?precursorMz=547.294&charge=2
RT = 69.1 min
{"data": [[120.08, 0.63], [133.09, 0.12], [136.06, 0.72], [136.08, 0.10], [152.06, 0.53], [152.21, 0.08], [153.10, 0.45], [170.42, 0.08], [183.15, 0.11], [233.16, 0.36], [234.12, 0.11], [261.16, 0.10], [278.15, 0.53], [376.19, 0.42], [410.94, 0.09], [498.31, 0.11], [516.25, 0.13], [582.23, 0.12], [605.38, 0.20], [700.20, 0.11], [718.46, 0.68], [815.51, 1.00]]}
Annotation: F immonium at 120.08; b3-H3PO4+ at 278.15; prec-H3PO4++ at 498.31; y5+ at 605.38; y6+ at 718.46; y7+ at 815.51
Candidate peptides:
#1 T[Phospho]PPLALVFR (highly likely)
Mods: phosphorylation on T1 | Formula: C49H81N12O14P | Calculated monoisotopic mass: 1092.5733 Da | Backbone bonds with an ion: 3 of 8 | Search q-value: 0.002 | Neutral mass: 1092.573 Da | Order not fixed by the main ion series: T1-P2, A5-R9

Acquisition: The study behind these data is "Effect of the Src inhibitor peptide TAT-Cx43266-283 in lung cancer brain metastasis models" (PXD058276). Sample origin: Mus musculus. Experimental condition: extract: phosphopeptides (titanium dioxide enrichment). Proteolysis: trypsin. MS instrument: Q Exactive.